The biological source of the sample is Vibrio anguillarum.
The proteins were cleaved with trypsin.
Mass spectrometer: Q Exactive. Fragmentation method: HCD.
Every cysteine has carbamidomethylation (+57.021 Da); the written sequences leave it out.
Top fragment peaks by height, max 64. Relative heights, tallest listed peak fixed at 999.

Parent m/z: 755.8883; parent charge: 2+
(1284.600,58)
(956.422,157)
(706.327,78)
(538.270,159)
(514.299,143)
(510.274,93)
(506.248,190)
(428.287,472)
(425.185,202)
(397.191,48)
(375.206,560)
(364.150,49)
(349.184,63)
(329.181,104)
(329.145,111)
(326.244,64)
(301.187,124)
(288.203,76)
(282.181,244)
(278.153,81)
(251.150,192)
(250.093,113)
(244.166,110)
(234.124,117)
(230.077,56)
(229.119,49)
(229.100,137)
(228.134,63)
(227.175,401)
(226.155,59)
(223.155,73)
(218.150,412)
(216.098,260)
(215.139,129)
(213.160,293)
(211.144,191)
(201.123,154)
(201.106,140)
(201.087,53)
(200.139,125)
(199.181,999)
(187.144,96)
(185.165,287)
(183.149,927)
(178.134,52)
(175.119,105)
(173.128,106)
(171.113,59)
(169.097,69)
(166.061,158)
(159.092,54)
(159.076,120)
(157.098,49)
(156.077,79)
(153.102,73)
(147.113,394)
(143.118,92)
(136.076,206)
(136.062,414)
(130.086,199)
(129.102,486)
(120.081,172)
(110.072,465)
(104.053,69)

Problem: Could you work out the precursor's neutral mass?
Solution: 1509.762 Da = 2 × (m/z − 1.00728).

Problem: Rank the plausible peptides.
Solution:
  ILTGGLSYAEMPMK 99%

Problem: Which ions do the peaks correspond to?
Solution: 104.053 -> Imm-M, 129.102 -> y1-18, 130.086 -> y1-17, 136.076 -> Imm-Y, 147.113 -> y1, 199.181 -> a2, 216.098 -> int TGG, 227.175 -> b2, 228.134 -> int GGL, 278.153 -> y2, 329.181 -> int LTGG, 364.150 -> int YAE, 375.206 -> y3, 506.248 -> y4, 706.327 -> y6, 956.422 -> y8, 1284.600 -> y12

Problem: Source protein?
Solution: Arginine deiminase (arcA, A0AAW4ARX1), residues 118 to 131.